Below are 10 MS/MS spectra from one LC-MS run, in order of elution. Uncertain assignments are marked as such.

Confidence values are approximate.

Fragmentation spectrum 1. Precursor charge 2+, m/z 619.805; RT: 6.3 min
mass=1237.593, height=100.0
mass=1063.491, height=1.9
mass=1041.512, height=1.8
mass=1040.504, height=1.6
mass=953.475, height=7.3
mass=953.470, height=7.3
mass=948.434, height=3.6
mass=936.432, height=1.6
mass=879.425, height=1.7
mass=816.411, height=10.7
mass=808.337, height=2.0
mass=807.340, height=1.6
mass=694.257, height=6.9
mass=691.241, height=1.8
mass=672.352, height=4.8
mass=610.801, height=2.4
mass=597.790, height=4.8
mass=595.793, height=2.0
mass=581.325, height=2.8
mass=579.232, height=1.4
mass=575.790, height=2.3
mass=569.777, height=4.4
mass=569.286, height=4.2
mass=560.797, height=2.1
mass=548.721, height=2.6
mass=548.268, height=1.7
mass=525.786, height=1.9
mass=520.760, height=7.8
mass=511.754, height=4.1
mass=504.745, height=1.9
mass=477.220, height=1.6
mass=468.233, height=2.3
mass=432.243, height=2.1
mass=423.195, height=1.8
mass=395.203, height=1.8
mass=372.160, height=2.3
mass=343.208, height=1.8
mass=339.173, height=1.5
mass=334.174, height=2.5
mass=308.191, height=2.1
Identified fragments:
y6+: 672.352
y8+ +GS: 816.411
y9+ +H: 953.475
y10+ +S: 1040.504
y10++: 520.760
y11++ +P: 569.286
b4+: 423.195
y9-NH3+: 936.432
y9-H2O++: 468.233
y10-H2O++: 511.754
a4+: 395.203
precursor-H2O++: 610.801
y10+ isotope: 1041.512
Match: TPSHGSEGLTPR
Conf.: 90%
Elemental formula: C51H83N17O19
Matched intensity: 24%
Protein: Cell division cycle 5-like protein (CDC5L, Q2KJC1)
Observed mass: 1237.595 Da

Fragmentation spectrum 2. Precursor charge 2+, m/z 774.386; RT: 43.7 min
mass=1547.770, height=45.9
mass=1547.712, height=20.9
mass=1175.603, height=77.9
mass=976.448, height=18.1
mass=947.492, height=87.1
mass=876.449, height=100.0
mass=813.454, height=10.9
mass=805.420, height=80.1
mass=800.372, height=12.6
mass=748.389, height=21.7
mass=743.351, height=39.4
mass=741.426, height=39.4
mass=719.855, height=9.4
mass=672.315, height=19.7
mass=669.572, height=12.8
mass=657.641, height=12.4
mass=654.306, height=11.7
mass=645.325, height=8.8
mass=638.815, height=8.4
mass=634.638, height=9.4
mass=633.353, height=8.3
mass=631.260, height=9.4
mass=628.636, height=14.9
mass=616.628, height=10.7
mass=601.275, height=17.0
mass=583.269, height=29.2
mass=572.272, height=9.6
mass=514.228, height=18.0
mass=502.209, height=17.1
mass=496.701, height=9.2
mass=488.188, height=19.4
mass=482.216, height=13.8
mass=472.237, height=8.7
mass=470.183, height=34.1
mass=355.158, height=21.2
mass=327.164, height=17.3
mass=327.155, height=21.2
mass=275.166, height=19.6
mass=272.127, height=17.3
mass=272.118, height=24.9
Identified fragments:
y2+ +QK: 275.166
y6+: 748.389
y7+ +G: 805.420
y8+ +A: 876.449
y9+ +A: 947.492
y11+ +DI: 1175.603
b5+: 488.188
b6+ +I: 601.275
b7+ +A: 672.315
b8+ +A: 743.351
b9+ +G: 800.372
b4-H2O+: 355.158
b5-H2O+: 470.183
b6-H2O+: 583.269
b7-H2O+: 654.306
precursor+: 1547.770
Match: ESGVDIAAGNM[Oxidation]LVQK
Conf.: 90%
Elemental formula: C64H110N18O24S
Matched intensity: 64%
Protein: Trifunctional purine biosynthetic protein adenosine-3 (GART, Q59A32)
Observed mass: 1546.757 Da

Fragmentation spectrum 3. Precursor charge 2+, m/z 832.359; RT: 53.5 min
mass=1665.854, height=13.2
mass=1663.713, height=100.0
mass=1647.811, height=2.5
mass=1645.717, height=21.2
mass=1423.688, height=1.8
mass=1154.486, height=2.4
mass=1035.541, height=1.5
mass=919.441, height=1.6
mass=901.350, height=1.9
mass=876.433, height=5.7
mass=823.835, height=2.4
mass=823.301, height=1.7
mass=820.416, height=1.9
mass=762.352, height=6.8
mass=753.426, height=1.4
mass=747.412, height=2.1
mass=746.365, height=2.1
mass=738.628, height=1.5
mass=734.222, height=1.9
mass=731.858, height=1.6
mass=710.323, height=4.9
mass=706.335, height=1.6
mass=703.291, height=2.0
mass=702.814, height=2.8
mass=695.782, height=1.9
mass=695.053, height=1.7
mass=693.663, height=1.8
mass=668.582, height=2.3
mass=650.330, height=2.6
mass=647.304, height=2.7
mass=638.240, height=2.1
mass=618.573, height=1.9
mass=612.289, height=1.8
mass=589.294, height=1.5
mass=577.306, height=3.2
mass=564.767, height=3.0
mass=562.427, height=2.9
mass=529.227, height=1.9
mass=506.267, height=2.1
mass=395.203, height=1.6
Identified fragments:
y4+: 506.267
y5+ +A: 577.306
y8+ +LDA: 876.433
y10++ +DH: 564.767
y12++ +QY: 710.323
b7+: 901.350
precursor-NH3++: 823.835
precursor+: 1663.713
Match: EDQYDHLDAADMLK
Conf.: 90%
Elemental formula: C70H106N18O27S
Matched intensity: 56%
Protein: Heat shock 70 kDa protein 4 (HSPA4, E1BBY7)
Observed mass: 1662.703 Da

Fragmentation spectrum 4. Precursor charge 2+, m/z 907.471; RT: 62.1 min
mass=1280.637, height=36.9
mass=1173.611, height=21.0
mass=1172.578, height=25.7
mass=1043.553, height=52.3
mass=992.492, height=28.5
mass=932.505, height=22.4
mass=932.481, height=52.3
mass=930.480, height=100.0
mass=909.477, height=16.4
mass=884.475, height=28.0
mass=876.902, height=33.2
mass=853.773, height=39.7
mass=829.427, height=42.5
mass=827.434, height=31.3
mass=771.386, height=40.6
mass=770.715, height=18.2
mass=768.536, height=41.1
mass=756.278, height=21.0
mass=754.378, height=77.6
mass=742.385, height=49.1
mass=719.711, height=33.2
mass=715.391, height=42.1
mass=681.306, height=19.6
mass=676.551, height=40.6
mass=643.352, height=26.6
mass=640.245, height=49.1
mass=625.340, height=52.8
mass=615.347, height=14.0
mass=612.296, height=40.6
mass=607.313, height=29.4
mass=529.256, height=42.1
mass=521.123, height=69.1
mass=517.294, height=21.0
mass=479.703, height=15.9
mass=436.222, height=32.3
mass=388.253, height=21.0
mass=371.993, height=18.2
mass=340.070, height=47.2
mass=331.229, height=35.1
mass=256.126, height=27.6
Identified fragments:
y3+ +LQK: 388.253
y4+ +E: 517.294
y6+ +TP: 715.391
y7+ +N: 829.427
y8+ +T: 930.480
y9+ +I: 1043.553
y11++ +LE: 643.352
b6+: 529.256
b8+ +LE: 771.386
b9+ +I: 884.475
y15-H2O++: 827.434
b13-NH3+: 1280.637
Match: AASVAELEITNTPELQK
Conf.: 90%
Elemental formula: C78H132N20O29
Matched intensity: 33%
Protein: Lysine-specific demethylase (KDM3A, A0AAA9ST48)
Observed mass: 1812.927 Da

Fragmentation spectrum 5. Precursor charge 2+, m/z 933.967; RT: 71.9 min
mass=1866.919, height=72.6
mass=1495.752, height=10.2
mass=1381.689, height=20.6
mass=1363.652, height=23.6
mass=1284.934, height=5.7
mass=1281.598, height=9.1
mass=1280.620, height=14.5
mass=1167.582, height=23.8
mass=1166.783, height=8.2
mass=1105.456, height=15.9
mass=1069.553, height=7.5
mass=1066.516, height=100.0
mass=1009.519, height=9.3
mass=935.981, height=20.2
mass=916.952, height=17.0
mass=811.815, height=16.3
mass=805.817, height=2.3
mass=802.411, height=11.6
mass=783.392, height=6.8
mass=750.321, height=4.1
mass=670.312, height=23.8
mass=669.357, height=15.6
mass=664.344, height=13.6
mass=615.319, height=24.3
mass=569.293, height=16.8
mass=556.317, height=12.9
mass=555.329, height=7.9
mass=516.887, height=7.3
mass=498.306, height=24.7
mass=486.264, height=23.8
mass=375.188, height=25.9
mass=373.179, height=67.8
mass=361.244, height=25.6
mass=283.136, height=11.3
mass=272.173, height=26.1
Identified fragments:
y3+ +TIK: 361.244
y4+ +H: 498.306
y5+ +G: 555.329
y9+: 1009.519
y10+ +G: 1066.516
y12+ +DV: 1280.620
y13+ +T: 1381.689
b4+: 486.264
y13-H2O+: 1363.652
b7-H2O+: 783.392
Match: SVWITDVGSGFYGHTIK
Conf.: 90%
Elemental formula: C87H127N21O25
Matched intensity: 35%
Protein: NHL repeat-containing protein 3 (NHLRC3, A0A3Q1LRT0)
Observed mass: 1865.919 Da

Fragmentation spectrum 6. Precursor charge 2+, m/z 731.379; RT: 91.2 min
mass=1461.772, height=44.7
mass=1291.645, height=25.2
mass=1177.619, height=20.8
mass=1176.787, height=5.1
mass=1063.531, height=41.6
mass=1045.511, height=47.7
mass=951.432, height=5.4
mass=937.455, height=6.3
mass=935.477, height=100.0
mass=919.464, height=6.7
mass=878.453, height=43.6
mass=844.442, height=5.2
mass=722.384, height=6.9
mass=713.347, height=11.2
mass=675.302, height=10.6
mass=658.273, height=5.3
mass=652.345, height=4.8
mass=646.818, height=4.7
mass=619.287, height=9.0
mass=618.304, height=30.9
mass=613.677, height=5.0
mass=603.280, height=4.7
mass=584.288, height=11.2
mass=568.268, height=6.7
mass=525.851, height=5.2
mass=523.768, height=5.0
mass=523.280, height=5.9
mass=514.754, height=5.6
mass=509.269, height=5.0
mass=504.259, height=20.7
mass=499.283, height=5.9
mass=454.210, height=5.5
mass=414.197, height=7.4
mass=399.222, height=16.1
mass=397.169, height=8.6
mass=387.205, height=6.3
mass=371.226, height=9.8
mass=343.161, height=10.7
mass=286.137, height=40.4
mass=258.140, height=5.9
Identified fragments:
y4+: 504.259
y5+ +N: 618.304
y7+ +FL: 878.453
y8+ +G: 935.477
y9+ +Q: 1063.531
y11+ +DL: 1291.645
b3+ +GLD: 286.137
b4+ +L: 399.222
b6+ +QG: 584.288
b8+ +FL: 844.442
y3-H2O+: 371.226
y9-H2O+: 1045.511
b5-H2O+: 509.269
b7-H2O+: 713.347
a3+: 258.140
precursor-H2O++: 722.384
int(DLQG): 414.197
Match: GLDLQGFLNDLEK
Conf.: 99%
Elemental formula: C65H104N16O22
Matched intensity: 68%
Protein: Aspartate aminotransferase, cytoplasmic (GOT1, P33097)
Observed mass: 1460.743 Da

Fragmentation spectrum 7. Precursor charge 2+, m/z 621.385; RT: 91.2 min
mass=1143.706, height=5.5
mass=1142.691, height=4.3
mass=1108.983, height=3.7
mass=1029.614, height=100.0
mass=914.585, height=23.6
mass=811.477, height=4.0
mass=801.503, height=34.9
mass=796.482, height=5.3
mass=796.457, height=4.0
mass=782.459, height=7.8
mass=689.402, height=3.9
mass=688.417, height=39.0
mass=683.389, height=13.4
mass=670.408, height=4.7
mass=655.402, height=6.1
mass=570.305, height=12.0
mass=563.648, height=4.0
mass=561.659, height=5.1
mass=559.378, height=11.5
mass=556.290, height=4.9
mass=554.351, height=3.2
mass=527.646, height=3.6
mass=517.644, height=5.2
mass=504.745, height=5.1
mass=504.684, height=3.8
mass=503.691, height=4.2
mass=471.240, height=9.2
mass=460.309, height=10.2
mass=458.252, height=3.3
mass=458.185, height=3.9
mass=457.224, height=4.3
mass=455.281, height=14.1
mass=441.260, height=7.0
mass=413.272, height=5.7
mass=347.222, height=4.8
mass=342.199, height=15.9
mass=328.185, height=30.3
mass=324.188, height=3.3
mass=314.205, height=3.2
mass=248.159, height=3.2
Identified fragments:
y2+ +TK: 248.159
y3+ +V: 347.222
y4+ +L: 460.309
y5+ +V: 559.378
y6+ +E: 688.417
y7+ +I: 801.503
y8+ +L: 914.585
y9+ +D: 1029.614
y10+ +L: 1142.691
b3+ +VLD: 328.185
b5+ +LI: 554.351
b6+ +E: 683.389
b7+ +V: 782.459
y6-H2O+: 670.408
a6+: 655.402
int(LVT): 314.205
int(LDL): 342.199
int(VLVT): 413.272
int(LDLI): 455.281
int(DLIE): 471.240
Match: VLDLIEVLVTK
Conf.: 99%
Elemental formula: C58H104N12O17
Matched intensity: 78%
Protein: MYB binding protein 1a (MYBBP1A, E1BKX3)
Observed mass: 1240.755 Da

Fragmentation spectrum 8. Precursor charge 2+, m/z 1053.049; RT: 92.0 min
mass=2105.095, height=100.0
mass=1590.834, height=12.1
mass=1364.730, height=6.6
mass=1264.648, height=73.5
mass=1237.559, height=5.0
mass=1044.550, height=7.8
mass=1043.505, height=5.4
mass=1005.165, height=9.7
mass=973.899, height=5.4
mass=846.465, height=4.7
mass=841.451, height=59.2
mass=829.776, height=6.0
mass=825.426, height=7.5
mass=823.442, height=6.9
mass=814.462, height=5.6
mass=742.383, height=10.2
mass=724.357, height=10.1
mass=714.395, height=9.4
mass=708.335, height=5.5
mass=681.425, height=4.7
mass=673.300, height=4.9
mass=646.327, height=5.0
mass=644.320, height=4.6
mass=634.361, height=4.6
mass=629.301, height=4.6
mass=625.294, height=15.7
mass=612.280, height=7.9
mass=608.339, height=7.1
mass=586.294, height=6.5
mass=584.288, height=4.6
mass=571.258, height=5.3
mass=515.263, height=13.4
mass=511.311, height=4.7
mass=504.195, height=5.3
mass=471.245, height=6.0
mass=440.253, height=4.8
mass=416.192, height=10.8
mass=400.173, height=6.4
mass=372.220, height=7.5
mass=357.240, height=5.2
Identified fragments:
y4+: 625.294
y10+: 1264.648
y13+ +NLV: 1590.834
b4+: 416.192
b5+ +V: 515.263
b6+ +N: 629.301
b7+ +L: 742.383
b8+ +V: 841.451
b6-NH3+: 612.280
b8-H2O+: 823.442
a7+: 714.395
precursor+: 2105.095
Match: LAAC[Carbamidomethyl]VNLVPQITSIYEWK
Conf.: 90%
Elemental formula: C97H153N23O27S
Matched intensity: 66%
Protein: Protein CutA (CUTA, F1N5T0)
Observed mass: 2104.083 Da

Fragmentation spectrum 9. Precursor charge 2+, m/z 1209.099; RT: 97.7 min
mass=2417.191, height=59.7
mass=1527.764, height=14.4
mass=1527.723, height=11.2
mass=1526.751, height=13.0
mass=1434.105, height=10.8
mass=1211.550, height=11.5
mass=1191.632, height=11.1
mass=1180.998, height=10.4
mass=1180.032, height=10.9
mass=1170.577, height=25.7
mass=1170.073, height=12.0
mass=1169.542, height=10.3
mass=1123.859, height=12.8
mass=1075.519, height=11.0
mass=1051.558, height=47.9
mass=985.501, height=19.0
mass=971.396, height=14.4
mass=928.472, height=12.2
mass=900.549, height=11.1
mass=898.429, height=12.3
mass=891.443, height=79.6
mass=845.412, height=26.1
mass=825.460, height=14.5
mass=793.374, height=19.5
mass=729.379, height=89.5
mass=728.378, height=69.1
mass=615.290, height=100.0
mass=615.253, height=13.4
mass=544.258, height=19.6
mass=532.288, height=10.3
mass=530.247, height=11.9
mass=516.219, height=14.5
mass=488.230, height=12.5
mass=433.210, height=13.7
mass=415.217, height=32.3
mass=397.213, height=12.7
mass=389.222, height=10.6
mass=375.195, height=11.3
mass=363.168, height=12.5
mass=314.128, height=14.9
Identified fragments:
y13+: 1526.751
y14++ +Y: 845.412
b4+: 415.217
b5+ +E: 544.258
b6+ +A: 615.290
b7+ +I: 728.378
b8+ +Y: 891.443
y4-NH3+: 532.288
y16-H2O++: 928.472
b4-H2O+: 397.213
b11-H2O+: 1170.577
precursor+: 2417.191
y13+ isotope: 1527.764
Match: DVVTEAIYPEAVTM[Oxidation]FSVNLFR
Conf.: 90%
Elemental formula: C110H169N25O34S
Matched intensity: 51%
Protein: PPP2R5D protein (PPP2R5D, Q08D98)
Observed mass: 2416.183 Da

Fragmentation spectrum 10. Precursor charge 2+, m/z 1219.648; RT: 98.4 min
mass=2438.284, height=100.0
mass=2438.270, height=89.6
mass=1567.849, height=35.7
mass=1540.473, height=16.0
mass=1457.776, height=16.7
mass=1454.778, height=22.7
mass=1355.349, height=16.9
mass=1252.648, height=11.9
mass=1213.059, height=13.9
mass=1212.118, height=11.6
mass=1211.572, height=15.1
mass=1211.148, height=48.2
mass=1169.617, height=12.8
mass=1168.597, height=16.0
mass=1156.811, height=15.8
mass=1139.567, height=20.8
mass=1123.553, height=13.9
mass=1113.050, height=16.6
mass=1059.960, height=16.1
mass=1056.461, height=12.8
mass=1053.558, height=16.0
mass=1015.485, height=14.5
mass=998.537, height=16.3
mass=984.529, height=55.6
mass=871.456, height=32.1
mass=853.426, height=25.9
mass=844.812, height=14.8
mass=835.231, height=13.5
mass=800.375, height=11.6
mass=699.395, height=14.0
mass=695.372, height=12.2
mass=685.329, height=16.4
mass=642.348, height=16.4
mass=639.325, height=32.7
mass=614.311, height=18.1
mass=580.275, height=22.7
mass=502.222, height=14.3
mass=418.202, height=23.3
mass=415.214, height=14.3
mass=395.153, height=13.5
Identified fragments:
y5+: 639.325
y10+: 1139.567
y11+ +L: 1252.648
y13+ +TT: 1454.778
y14+ +L: 1567.849
b6+: 614.311
b9+ +VSA: 871.456
b10+ +L: 984.529
b7-H2O+: 695.372
b9-H2O+: 853.426
b12-H2O+: 1168.597
b12-NH3+: 1169.617
precursor-NH3++: 1211.148
precursor+: 2438.284
int(AETI): 415.214
Match: AQAETIVSALTTLSNVSLDTIYK
Conf.: 60%
Also possible: other, probability 40%
Observed mass: 2437.281 Da

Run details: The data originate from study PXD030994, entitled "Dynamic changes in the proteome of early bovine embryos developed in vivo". Sample source (organism): Bos taurus. Recorded for this sample: strain: Holstein (donor dams); material: pooled embryos; setting: developed in vivo; time: blastocyst. Peptides were generated by digestion with trypsin. Data acquired on timsTOF Pro.